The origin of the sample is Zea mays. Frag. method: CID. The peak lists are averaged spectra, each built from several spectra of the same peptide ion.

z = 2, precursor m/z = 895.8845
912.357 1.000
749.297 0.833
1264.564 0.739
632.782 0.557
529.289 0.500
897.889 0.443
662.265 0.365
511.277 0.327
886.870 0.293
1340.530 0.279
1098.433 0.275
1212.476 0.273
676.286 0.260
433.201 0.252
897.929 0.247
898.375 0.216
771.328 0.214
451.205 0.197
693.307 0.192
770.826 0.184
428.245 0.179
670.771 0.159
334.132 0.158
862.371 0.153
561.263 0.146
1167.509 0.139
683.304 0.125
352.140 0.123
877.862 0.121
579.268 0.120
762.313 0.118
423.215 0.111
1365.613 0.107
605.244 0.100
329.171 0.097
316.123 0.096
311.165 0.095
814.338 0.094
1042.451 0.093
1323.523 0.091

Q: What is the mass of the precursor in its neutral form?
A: By the relation M = (m/z − 1.00728) × 2, M is 1789.754 Da.

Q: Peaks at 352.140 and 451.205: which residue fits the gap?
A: Gap: 99.065 | Match: valine (V) | Residue mass: 99.068

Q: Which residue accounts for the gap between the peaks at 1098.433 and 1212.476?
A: Observed difference: 114.043. Matching residue: asparagine (N). Residue mass: 114.043.

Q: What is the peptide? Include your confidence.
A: {"YSTVQNWYSGDEEGR": "almost certain"}

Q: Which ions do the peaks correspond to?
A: 334.13 b3-H2O, 352.14 b3, 423.22 a4, 433.20 b4-H2O, 451.21 b4, 561.26 b5-H2O, 579.27 b5, 605.24 y5, 662.27 y6, 670.77 y11++, 676.29 b6-NH3, 693.31 b6, 749.30 y7, 762.31 y13-NH3++, 770.83 y13++, 771.33 y13++ iso1, 814.34 y14++, 862.37 b7-NH3, 886.87 prec-H2O++, 912.36 y8, 1042.45 b8, 1098.43 y9, 1212.48 y10, 1323.52 y11-NH3, 1340.53 y11

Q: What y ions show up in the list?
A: y5, y6, y7, y8, y9, y10, y11, y13 and y14.